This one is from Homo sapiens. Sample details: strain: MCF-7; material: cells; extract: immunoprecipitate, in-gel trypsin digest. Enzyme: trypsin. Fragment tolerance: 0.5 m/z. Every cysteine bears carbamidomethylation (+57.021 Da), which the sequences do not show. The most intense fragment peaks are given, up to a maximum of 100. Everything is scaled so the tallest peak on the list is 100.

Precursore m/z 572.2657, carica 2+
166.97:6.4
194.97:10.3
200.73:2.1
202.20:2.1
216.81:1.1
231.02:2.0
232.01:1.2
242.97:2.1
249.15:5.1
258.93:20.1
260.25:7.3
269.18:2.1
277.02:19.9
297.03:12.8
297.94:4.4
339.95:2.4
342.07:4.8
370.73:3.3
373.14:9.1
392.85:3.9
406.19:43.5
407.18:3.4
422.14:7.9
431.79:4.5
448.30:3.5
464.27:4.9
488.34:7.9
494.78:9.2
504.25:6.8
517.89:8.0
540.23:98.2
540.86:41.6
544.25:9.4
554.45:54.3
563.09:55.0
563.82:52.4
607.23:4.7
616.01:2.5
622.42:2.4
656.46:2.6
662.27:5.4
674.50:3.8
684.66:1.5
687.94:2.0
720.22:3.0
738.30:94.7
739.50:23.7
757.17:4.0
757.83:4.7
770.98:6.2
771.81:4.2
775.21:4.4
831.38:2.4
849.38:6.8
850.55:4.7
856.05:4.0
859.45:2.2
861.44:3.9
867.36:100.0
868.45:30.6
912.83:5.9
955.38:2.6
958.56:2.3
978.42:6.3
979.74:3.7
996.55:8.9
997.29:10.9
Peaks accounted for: 249.15 (a2), 258.93 (b2-H2O), 260.25 (y2), 277.02 (b2), 373.14 (y3), 406.19 (b3), 407.18 (b3+i), 488.34 (y4), 563.09 (precursor-H2O²⁺), 738.30 (y6), 849.38 (y7-H2O), 850.55 (y7-H2O+i), 867.36 (y7), 868.45 (y7+i), 978.42 (y8-H2O), 996.55 (y8), 997.29 (b8)
Proposed sequence: M[Oxidation]EEYSDLLK (0.99)
Formula: C49H78N10O19S; Calculated monoisotopic mass: 1142.5165 Da; Mass error: +0.3 ppm; Explained intensity: 48%; Backbone bonds with an ion: 7 of 8; Observed mass: 1142.517 Da